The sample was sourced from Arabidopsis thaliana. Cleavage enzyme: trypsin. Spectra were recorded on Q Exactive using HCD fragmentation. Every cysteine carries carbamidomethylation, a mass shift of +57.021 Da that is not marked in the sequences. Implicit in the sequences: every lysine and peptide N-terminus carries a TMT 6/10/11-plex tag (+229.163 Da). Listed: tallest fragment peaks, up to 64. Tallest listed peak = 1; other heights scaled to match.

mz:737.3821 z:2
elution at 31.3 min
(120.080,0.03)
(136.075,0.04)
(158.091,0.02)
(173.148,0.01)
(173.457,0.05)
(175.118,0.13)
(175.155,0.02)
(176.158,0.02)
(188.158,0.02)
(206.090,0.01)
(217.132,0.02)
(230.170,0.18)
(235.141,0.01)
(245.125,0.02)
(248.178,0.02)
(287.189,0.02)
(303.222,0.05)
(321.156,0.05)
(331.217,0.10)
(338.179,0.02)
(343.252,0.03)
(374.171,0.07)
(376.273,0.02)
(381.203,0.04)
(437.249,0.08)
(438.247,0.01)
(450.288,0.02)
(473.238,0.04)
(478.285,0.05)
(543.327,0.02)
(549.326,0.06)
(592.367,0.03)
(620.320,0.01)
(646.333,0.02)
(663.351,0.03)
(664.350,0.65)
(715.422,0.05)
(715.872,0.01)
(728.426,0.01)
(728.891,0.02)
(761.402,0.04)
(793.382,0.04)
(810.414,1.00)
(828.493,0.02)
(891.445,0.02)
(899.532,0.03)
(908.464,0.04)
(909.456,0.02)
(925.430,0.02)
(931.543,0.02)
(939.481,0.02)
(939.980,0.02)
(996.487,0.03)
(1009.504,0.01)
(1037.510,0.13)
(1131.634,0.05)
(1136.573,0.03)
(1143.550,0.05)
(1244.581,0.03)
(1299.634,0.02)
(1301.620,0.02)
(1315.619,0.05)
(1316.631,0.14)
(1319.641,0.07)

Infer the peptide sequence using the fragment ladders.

The precursor appears at m/z 737.3821 with charge 2+; its neutral mass is 1472.750 Da.

The y-ion series, read from the C-terminus, with a start of 19.018 (water plus a proton):
y1 175.118: +156.100 = R
y2 338.179: +163.061 = Y
y3 437.249: +99.070 = V
y 810.414: +373.165 = an open gap
y 925.430: +115.016 = D
y 996.487: +71.057 = A
y 1143.550: +147.063 = F
Between the last y ion and the whole peptide (MH+): 330.21 = T with the terminal +229.16

b-ion ladder, read starting at the N-terminus, from a single proton (1.007):
b1 331.217: +330.210 = T with the terminal +229.16
b2 478.285: +147.068 = F
b3 549.326: +71.041 = A
b4 664.350: +115.024 = D
b5 761.402: +97.052 = P
b6 908.464: +147.062 = F
b7 1037.510: +129.046 = E
b8 1136.573: +99.063 = V
b9 1299.634: +163.061 = Y
What is left from the last b ion to MH+ less water: 156.11 = R

The matched sequence, TFADPFEVYR, has a theoretical mass of 1472.750 Da.

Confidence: 99%
Assigned peaks: 810.414 -> y6, 664.350 -> b4, 230.170 -> whole tag, 175.118 -> y1, 1037.510 -> b7, 331.217 -> b1, 437.249 -> y3, 374.171 -> internal PFE, 549.326 -> b3, 321.156 -> y2-NH3, 478.285 -> b2, 303.222 -> a1, 1143.550 -> y9, 908.464 -> b6, 136.075 -> Y immonium, 793.382 -> y6-NH3, 473.238 -> internal PFEV, 761.402 -> b5, 1136.573 -> b8, 996.487 -> y8, 120.080 -> F immonium, 245.125 -> internal PF, 158.091 -> y1-NH3, 338.179 -> y2, 1299.634 -> b9, 925.430 -> y7, 217.132 -> internal PF-CO, 450.288 -> a2, 646.333 -> b4-H2O